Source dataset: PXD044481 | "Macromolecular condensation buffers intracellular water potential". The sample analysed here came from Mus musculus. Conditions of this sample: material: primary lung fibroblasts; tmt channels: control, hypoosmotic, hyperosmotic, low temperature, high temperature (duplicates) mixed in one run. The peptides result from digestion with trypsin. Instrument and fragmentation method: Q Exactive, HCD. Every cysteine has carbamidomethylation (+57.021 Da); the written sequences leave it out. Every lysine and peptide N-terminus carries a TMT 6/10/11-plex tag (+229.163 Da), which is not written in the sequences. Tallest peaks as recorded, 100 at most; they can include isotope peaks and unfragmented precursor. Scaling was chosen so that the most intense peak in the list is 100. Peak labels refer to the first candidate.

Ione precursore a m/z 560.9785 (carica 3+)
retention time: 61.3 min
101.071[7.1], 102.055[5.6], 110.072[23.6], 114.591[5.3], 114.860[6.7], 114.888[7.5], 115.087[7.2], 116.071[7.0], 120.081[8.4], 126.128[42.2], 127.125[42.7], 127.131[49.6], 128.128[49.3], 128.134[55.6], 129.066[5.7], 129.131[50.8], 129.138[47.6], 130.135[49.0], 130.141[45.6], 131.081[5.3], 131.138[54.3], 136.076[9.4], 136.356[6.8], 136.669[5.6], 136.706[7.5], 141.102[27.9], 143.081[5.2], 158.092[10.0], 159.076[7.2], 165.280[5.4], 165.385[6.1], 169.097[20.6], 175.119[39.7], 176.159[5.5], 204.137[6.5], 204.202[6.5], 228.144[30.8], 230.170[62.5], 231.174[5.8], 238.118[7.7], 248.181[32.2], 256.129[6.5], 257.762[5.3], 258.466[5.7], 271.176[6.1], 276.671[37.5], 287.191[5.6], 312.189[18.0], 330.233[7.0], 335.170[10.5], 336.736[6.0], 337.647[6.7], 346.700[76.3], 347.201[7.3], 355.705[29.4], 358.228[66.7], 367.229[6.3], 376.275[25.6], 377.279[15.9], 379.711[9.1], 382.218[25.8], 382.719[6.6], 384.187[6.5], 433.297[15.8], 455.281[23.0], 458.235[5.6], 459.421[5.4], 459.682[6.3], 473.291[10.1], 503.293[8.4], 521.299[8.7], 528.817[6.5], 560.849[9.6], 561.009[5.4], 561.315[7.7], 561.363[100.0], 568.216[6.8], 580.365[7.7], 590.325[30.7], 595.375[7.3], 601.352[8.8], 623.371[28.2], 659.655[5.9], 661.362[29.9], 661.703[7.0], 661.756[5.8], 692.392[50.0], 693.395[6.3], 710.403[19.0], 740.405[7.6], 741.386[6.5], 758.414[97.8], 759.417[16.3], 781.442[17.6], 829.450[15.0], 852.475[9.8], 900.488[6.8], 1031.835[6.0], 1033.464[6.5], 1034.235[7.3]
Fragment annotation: y(1) (175.119) | y(5) (503.293) | y(6) (590.325) | y(7) (661.362) | y(8) (758.414) | y(8)^2+ (379.711) | y(9) (829.450) | y(10) (900.488) | b(1) (287.191) | b(2) (358.228) | b(3) (455.281) | b(5) (623.371) | b(6) (710.403) | b(7) (781.442) | b(8) (852.475) | y(1)-NH3 (158.092) | y(2)-NH3 (271.176) | y(8)-H2O (740.405) | y(8)-NH3 (741.386) | b(6)-H2O (692.392) | a(2) (330.233) | a(5) (595.375) | int PAS-H2O (238.118) | int PAS (256.129) | int PASGA (384.187) | intact tag (230.170) | reporter ion (126.128) | reporter ion (127.125) | reporter ion (127.131) | reporter ion (128.128) | reporter ion (128.134) | reporter ion (129.131) | reporter ion (129.138) | reporter ion (130.135) | reporter ion (130.141) | reporter ion (131.138) | intact tag 13C (231.174) | b(6)-H2O 13C (693.395) | y(8) 13C (759.417)
Possible identities:
1) GAPPASAAAPASGASLR	0.99
Elemental formula: C69[13C]4H122N21[15N]O23
Calculated monoisotopic mass: 1679.9158 Da
Backbone bonds with an ion: 12 of 16
Protein match: Testis development-related protein (Tdrp, Q8C5P7)
Organism: Mus musculus
Stretches of unproven order: P4-A5, G13-L16